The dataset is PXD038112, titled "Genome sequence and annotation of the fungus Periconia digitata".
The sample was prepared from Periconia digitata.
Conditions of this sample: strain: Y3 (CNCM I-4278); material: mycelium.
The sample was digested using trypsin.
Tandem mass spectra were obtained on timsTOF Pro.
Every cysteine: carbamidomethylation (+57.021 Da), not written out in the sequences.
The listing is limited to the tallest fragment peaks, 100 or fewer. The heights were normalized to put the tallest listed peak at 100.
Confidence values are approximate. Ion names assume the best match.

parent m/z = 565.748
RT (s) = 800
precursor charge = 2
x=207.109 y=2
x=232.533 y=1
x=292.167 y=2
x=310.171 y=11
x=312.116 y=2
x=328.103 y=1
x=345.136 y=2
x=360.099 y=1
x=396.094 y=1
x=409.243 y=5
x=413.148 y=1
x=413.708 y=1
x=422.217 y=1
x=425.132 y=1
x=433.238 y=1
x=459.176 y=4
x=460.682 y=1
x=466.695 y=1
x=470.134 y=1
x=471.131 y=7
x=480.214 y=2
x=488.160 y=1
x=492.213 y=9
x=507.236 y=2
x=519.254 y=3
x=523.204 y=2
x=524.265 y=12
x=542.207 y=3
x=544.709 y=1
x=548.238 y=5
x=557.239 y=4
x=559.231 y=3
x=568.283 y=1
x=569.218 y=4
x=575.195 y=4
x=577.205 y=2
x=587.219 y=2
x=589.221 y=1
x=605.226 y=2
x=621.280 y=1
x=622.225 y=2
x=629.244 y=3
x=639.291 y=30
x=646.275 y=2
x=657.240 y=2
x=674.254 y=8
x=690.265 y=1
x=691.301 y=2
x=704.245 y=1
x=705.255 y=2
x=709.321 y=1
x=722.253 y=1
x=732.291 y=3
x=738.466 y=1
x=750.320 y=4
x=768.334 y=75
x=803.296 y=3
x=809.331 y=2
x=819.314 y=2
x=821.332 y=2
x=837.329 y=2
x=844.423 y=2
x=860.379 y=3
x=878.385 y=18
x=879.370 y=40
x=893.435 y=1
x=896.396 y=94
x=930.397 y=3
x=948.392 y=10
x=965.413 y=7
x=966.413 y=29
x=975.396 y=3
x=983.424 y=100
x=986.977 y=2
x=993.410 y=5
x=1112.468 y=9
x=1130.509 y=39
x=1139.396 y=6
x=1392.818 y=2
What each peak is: 310.171 = y2 +YK | 409.243 = y3 +V | 524.265 = y4 +D | 639.291 = y5 +D | 768.334 = y6 +E | 896.396 = y7 +Q | 983.424 = y8 +S | 492.213 = b4 | 722.253 = b6 +DD | 821.332 = b7 +V | 507.236 = y4-NH3 | 621.280 = y5-H2O | 750.320 = y6-H2O | 878.385 = y7-H2O | 879.370 = y7-NH3 | 965.413 = y8-H2O | 966.413 = y8-NH3 | 589.221 = b5-H2O | 704.245 = b6-H2O | 207.109 = a2 | 557.239 = parent-NH3++ | 345.136 = int(SQE) | 360.099 = int(EDD) | 488.160 = int(QEDD)
Candidate: FSQEDDVYK
Certainty: 0.99
PTMs: none; Elemental formula: C50H71N11O19; Calculated mass: 1129.4928 Da; Bond coverage: 7 of 8; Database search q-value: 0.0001; Species: Periconia digitata; Neutral mass: 1129.481 Da; Residues whose order the peaks leave open: Y8-K9